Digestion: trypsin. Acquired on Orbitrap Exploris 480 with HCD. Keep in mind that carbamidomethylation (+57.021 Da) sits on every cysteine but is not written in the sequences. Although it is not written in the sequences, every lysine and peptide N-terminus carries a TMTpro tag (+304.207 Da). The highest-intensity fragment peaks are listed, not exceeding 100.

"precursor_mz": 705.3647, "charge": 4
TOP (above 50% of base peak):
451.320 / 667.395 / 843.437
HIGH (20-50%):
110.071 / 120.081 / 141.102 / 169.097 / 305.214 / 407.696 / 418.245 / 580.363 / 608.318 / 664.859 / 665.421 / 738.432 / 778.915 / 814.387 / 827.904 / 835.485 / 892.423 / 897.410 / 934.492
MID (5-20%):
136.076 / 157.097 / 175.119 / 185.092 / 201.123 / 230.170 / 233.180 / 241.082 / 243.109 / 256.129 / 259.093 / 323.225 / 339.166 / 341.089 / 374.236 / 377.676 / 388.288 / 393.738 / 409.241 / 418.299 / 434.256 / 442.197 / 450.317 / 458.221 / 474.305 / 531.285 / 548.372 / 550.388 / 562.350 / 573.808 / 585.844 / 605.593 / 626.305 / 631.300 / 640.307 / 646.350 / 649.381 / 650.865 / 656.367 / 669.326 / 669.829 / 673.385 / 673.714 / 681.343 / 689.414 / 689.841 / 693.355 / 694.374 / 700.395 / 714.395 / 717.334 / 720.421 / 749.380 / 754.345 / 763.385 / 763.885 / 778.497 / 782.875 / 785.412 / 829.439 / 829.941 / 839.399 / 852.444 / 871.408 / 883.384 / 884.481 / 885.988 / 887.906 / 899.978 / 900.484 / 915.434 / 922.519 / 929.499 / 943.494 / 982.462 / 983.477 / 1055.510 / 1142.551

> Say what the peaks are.
internal PA-CO	141.102
internal SP-CO	157.097
internal PA	169.097
internal SP	185.092
internal LS	201.123
internal EE-H2O	241.082
internal SPA	256.129
internal EE	259.093
tag ion	305.214
y5-H2O^2	409.241
y5^2	418.245
b1	434.256
y1	451.320
y2-H2O	562.350
b7^2	573.808
y2	580.363
b8-H3PO4^2	608.318
y3-H2O	649.381
b9-H3PO4^2	664.859
y3	667.395
b10-H3PO4^2	714.395
y4-H2O	720.421
y4	738.432
b10^2	763.385
b10^2 iso1	763.885
b11-H3PO4^2	778.915
b11^2	827.904
y5	835.485
b12-H3PO4^2	843.437
b12^2	892.423
b13-H3PO4^2	899.978
b13-H3PO4^2 iso1	900.484
y6	922.519
b14-H3PO4^2	943.494
b14-H2O^2	983.477

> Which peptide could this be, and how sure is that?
{"EINAREES(+79.97)LVEELSPASEK": "99%"}